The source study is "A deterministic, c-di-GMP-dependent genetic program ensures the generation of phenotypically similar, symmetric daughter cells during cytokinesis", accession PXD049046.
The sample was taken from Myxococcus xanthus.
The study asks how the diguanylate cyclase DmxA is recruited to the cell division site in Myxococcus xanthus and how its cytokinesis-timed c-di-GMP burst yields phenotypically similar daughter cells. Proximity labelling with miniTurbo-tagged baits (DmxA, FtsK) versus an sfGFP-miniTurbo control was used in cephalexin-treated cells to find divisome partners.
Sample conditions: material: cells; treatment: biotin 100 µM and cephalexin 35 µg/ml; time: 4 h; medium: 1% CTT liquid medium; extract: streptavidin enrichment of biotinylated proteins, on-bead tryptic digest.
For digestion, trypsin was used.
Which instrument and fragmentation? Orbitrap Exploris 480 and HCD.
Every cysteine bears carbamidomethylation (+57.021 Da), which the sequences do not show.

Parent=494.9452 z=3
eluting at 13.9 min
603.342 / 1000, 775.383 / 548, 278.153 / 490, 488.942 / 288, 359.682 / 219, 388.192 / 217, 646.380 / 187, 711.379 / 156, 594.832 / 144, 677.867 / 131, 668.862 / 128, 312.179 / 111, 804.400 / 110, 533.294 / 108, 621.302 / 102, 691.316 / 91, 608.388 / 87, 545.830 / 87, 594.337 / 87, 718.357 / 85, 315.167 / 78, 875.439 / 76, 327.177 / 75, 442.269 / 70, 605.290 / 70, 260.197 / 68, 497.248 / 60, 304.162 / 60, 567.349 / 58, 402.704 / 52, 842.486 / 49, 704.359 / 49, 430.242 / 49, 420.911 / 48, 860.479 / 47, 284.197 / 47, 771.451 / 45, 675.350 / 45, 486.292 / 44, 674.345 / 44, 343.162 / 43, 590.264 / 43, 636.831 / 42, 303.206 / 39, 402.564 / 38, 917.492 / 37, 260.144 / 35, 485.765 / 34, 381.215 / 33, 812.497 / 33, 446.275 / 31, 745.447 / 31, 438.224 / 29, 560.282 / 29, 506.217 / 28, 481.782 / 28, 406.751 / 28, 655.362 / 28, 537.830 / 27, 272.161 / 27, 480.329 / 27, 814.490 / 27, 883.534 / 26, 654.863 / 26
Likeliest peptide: RPQDRVPLKDMK (very high, 99%)
Chemical formula: C63H111N21O18S; Mass error: +0.1 ppm; Bond coverage: 6 of 11; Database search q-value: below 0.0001; Precursor neutral mass: 1481.814 Da; Order taken from the database: R1-D4, V6-L8
Interpreted peaks:
603.342 / 1000 b10++, 775.383 / 548 n/a, 278.153 / 490 y2, 488.942 / 288 precursor-H2O+++, 359.682 / 219 n/a, 388.192 / 217 n/a, 646.380 / 187 n/a, 711.379 / 156 n/a, 594.832 / 144 b10-NH3++, 677.867 / 131 n/a, 668.862 / 128 b11++, 312.179 / 111 n/a, 804.400 / 110 n/a, 533.294 / 108 n/a, 621.302 / 102 n/a, 691.316 / 91 n/a, 608.388 / 87 n/a, 545.830 / 87 b9++, 594.337 / 87 b10-H2O++, 718.357 / 85 n/a, 315.167 / 78 n/a, 875.439 / 76 n/a, 327.177 / 75 b5++, 442.269 / 70 n/a, 605.290 / 70 n/a, 260.197 / 68 n/a, 497.248 / 60 b4, 304.162 / 60 n/a, 567.349 / 58 n/a, 402.704 / 52 n/a, 842.486 / 49 n/a, 704.359 / 49 n/a, 430.242 / 49 n/a, 420.911 / 48 n/a, 860.479 / 47 n/a, 284.197 / 47 n/a, 771.451 / 45 n/a, 675.350 / 45 n/a, 486.292 / 44 n/a, 674.345 / 44 n/a, 343.162 / 43 n/a, 590.264 / 43 n/a, 636.831 / 42 n/a, 303.206 / 39 n/a, 402.564 / 38 n/a, 917.492 / 37 n/a, 260.144 / 35 y2-H2O, 485.765 / 34 n/a, 381.215 / 33 n/a, 812.497 / 33 n/a, 446.275 / 31 n/a, 745.447 / 31 n/a, 438.224 / 29 n/a, 560.282 / 29 n/a, 506.217 / 28 n/a, 481.782 / 28 b8++, 406.751 / 28 n/a, 655.362 / 28 y11-H2O++ M+1, 537.830 / 27 n/a, 272.161 / 27 n/a, 480.329 / 27 n/a, 814.490 / 27 n/a, 883.534 / 26 n/a, 654.863 / 26 y11-H2O++
Probable second peptide in the scan: AGDVITEVGK, charge 2, m/z 494.77; its peaks: 303.206 y3; 343.162 b4; 533.294 y5; 646.380 y6; 745.447 y7; 860.479 y8; 917.492 y9